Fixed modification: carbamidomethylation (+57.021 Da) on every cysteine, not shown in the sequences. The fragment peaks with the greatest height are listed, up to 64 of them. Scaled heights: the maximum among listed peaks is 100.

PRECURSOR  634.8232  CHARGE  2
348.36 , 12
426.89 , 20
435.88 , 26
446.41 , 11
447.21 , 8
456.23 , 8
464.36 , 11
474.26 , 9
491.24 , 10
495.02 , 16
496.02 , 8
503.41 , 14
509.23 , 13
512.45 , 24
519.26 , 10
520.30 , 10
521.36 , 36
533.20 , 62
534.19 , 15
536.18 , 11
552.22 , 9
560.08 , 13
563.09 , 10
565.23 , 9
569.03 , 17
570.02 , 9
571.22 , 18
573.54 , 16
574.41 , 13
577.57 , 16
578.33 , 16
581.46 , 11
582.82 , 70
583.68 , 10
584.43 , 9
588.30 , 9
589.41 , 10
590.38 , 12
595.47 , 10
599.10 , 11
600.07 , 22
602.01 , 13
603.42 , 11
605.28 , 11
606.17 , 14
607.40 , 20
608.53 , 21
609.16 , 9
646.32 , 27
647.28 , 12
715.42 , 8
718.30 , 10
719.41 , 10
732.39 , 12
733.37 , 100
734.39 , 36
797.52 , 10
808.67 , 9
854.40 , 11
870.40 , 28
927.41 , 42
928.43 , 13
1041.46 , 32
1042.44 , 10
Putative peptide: NLNGHSIGQYR[+10.0083]
ID confidence: 0.99
Calculated monoisotopic mass: 1267.6297 Da
Mass error: +1.7 ppm
Matched intensity: 44%
Cleavages seen: 6 of 10
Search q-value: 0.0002
Protein match: Methionine aminopeptidase 2 (METAP2, P50579)
Location: 327-337
Residues the ladder does not order: N1-L2, G8-R11
Ion assignments:
348.36 , 12 "unknown"
426.89 , 20 "unknown"
435.88 , 26 "y7++"
446.41 , 11 "unknown"
447.21 , 8 "unknown"
456.23 , 8 "unknown"
464.36 , 11 "y8++"
474.26 , 9 "unknown"
491.24 , 10 "unknown"
495.02 , 16 "unknown"
496.02 , 8 "unknown"
503.41 , 14 "unknown"
509.23 , 13 "unknown"
512.45 , 24 "unknown"
519.26 , 10 "unknown"
520.30 , 10 "unknown"
521.36 , 36 "y9++"
533.20 , 62 "y4"
534.19 , 15 "y4 M+1"
536.18 , 11 "b5"
552.22 , 9 "unknown"
560.08 , 13 "unknown"
563.09 , 10 "unknown"
565.23 , 9 "unknown"
569.03 , 17 "unknown"
570.02 , 9 "unknown"
571.22 , 18 "unknown"
573.54 , 16 "unknown"
574.41 , 13 "unknown"
577.57 , 16 "unknown"
578.33 , 16 "unknown"
581.46 , 11 "unknown"
582.82 , 70 "unknown"
583.68 , 10 "unknown"
584.43 , 9 "unknown"
588.30 , 9 "unknown"
589.41 , 10 "unknown"
590.38 , 12 "unknown"
595.47 , 10 "unknown"
599.10 , 11 "unknown"
600.07 , 22 "unknown"
602.01 , 13 "unknown"
603.42 , 11 "unknown"
605.28 , 11 "b6-H2O"
606.17 , 14 "b6-NH3"
607.40 , 20 "unknown"
608.53 , 21 "unknown"
609.16 , 9 "unknown"
646.32 , 27 "y5"
647.28 , 12 "y5 M+1"
715.42 , 8 "unknown"
718.30 , 10 "b7-H2O"
719.41 , 10 "unknown"
732.39 , 12 "unknown"
733.37 , 100 "y6"
734.39 , 36 "y6 M+1"
797.52 , 10 "unknown"
808.67 , 9 "unknown"
854.40 , 11 "unknown"
870.40 , 28 "y7"
927.41 , 42 "y8"
928.43 , 13 "y8 M+1"
1041.46 , 32 "y9"
1042.44 , 10 "y9 M+1"

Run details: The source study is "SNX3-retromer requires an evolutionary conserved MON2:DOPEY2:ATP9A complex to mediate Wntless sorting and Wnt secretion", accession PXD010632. Species sampled: Homo sapiens. Sample conditions: strain: RPE-1; material: cell lysate; extract: GFP nanotrap immunoprecipitation; silac channels: GFP (light), GFP-SNX3 (medium), GFP-SNX12 (heavy). For digestion, trypsin was used. Peptides were fragmented with CID and the spectra were recorded on LTQ Orbitrap Velos. Fragments were measured at unit resolution, so match them within 0.5 m/z.